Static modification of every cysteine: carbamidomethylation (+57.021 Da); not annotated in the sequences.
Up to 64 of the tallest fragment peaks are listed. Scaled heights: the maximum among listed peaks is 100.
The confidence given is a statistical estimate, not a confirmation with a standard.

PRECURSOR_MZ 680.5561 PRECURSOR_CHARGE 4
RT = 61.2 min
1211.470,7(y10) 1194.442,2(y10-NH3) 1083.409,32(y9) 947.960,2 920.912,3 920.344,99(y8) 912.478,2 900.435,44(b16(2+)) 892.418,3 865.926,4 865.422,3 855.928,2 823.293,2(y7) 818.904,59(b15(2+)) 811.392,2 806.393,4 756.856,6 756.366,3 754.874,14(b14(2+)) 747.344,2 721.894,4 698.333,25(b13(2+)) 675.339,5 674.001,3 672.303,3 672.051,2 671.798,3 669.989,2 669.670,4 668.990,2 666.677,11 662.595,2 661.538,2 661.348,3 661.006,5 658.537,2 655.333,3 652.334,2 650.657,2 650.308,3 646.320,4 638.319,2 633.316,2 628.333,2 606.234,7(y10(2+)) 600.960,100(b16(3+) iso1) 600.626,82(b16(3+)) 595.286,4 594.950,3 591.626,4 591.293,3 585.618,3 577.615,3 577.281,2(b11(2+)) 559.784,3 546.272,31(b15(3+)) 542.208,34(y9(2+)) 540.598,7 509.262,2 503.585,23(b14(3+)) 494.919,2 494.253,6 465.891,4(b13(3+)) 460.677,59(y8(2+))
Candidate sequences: {"AGIPQHHPPM(+15.99)AQNLQYPDDSDDEK": "90%"}
Modified residues: oxidation on M10
Chemical formula: C115H171N33O42S
Monoisotopic mass: 2718.1980 Da
Mass error: -1.0 ppm
Bonds covered: 6 of 23
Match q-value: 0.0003
Protein: Nectin-1 (Nectin1, Q9JKF6)
Protein's organism: Mus musculus
Order not fixed by the main ion series: A1-A11, Q12-N13, D18-K24

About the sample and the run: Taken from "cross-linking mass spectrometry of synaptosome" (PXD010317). Sampled organism(s): Mus musculus. The sample: run type: fraction series; strain: C57BL/6; material: hippocampus; extract: synaptosome fraction; treatment: DSSO cross-linking; fraction: SCX fraction 17. The proteins were cleaved with trypsin. Acquisition details: instrument LTQ Orbitrap Elite, fragmentation CID.